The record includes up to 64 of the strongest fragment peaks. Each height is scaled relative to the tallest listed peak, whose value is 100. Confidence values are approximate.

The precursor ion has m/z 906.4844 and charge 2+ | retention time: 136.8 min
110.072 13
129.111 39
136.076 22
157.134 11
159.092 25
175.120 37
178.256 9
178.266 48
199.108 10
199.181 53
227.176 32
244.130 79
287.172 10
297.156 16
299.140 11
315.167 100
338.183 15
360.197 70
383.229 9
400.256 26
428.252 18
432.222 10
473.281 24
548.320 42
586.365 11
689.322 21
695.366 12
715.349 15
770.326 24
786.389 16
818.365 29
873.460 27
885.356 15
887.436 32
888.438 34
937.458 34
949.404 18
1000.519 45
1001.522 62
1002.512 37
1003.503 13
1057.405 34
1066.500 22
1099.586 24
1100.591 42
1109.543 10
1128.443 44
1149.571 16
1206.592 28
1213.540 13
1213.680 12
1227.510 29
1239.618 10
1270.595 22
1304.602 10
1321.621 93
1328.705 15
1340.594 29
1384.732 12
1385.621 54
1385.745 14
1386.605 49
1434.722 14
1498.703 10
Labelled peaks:
- y1, 175.120
- y6, 715.349
- y7, 786.389
- y8, 887.436
- y9, 1000.519
- y10, 1099.586
- y13, 1384.732
- b4, 315.167
- b5, 428.252
- b4-H2O, 297.156
- a4, 287.172
- a5, 400.256
- H immonium, 110.072
- y8 M+1, 888.438
- y13 M+1, 1385.745
Candidate sequences: {"GLSGLGDLVLTATSHQSR": "high, 90%"}
Mods: none
Chemical formula: C76H130N24O27
Calculated mass: 1810.9537 Da
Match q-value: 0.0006
Source protein: Glycerol-3-phosphate dehydrogenase [NAD(P)+] (gpsA, Q2K3D8)
Residues: 237-254
Taxon: Rhizobium etli
Observed mass: 1810.954 Da

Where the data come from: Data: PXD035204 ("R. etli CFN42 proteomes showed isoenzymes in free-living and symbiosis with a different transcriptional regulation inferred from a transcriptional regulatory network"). Origin (species): Rhizobium etli CFN 42. Conditions of this sample: strain: CFN42; material: free-living cells; setting: free-living culture; time: 6 h growth; medium: minimal medium with ammonium chloride and succinate. Digested with trypsin. Fragmentation: HCD; instrument: LTQ.